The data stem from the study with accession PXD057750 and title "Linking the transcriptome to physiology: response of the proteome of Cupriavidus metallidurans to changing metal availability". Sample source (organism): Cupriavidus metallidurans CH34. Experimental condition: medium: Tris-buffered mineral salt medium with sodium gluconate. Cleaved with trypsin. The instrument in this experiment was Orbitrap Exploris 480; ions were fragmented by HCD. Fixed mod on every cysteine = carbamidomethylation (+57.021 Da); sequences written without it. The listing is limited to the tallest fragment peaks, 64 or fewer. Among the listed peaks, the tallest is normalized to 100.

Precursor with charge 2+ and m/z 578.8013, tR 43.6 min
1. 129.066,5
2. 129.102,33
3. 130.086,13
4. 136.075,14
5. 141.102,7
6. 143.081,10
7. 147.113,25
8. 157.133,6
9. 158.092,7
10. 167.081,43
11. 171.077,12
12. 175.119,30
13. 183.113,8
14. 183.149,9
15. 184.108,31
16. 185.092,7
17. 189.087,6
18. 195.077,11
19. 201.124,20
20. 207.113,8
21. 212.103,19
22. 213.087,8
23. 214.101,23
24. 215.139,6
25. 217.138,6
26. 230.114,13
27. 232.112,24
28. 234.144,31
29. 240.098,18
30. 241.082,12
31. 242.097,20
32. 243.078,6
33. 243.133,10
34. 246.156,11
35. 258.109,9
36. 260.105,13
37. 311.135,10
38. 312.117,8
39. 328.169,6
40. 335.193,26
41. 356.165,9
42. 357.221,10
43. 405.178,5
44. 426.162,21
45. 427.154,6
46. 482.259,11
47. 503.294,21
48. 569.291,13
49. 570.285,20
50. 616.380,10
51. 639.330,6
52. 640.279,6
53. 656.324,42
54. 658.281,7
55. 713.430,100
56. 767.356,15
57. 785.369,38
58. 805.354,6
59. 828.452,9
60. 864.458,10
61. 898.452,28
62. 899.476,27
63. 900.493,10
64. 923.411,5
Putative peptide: QEADPLTQVR - 99%
Mods: none
Chemical formula: C48H81N15O18
Precursor mass error: -0.3 ppm
Share of listed intensity explained: 30%
Cleavages seen: 6 of 9
Protein: Tetratricopeptide repeat protein (Rmet_3487, Q1LHL7)
Residues: 247-256
Protein's organism: Cupriavidus metallidurans
Residues whose order the peaks leave open: Q1-E2, T7-V9
Assignments: y6 at 713.430, y1 at 175.119, y4 at 503.294, b4-H2O at 426.162, precursor-NH3^2+ at 570.285, b2-H2O at 240.098, a2 at 230.114, b2-NH3 at 241.082, y6^2+ at 357.221, b3-H2O at 311.135, y5 at 616.380, y7 at 828.452, b2 at 258.109, b3-NH3 at 312.117, y1-NH3 at 158.092, b4-NH3 at 427.154
Probably mixed in: QMIESSFTSK/2 at m/z 579.28, with y1 at 147.113, y2 at 234.144, b2 at 260.105, y3 at 335.193, y4 at 482.259, y5 at 569.291, y6 at 656.324, y7 at 785.369, y8 at 898.452